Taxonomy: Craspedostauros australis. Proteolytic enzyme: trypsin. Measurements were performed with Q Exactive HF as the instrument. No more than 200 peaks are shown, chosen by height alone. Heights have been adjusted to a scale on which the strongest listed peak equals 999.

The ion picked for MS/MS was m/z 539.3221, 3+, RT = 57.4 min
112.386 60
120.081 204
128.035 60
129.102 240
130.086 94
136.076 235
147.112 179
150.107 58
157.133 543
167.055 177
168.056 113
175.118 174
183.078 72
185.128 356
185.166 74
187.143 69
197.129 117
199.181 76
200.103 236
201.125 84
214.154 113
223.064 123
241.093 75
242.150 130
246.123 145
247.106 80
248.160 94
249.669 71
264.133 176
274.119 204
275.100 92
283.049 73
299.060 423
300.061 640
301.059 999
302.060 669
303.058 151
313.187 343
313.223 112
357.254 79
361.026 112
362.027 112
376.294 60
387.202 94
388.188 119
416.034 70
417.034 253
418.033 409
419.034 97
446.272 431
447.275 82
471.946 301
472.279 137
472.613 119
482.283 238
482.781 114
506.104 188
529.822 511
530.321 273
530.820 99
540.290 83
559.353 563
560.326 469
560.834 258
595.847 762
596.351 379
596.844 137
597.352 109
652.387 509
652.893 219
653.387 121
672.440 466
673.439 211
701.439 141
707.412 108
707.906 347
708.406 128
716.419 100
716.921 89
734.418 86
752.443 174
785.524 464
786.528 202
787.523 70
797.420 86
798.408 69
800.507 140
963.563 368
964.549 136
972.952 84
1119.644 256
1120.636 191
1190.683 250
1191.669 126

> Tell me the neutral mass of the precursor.
Using (m/z − 1.00728) × 3, the mass is 1614.944 Da.

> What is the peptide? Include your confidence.
LAQLAGVYVRPLSTK
Reliability: near certain, 99%
Other contenders: none close

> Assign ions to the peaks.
[(147.112, "y1"), (248.160, "y2"), (701.439, "y6"), (800.507, "y7"), (963.563, "y8"), (482.283, "y8^2+"), (1119.644, "y10"), (560.326, "y10^2+"), (1190.683, "y11"), (595.847, "y11^2+"), (652.387, "y12^2+"), (716.419, "y13^2+"), (185.128, "b2"), (313.187, "b3"), (129.102, "y1-18"), (130.086, "y1-17"), (707.412, "y13-18^2+"), (707.906, "y13-17^2+"), (157.133, "a2"), (242.150, "internal LAG"), (136.076, "immonium Y"), (482.781, "y8^2+ M+1"), (596.351, "y11^2+ M+1"), (652.893, "y12^2+ M+1"), (708.406, "y13-17^2+ M+1"), (716.921, "y13^2+ M+1")]

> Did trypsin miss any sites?
Missed sites: 0.

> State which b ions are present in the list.
b2 and b3.

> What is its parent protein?
ABC transporter domain-containing protein (CAUS1442_LOCUS6979, A0A7R9ZNJ1), residues 304 to 318.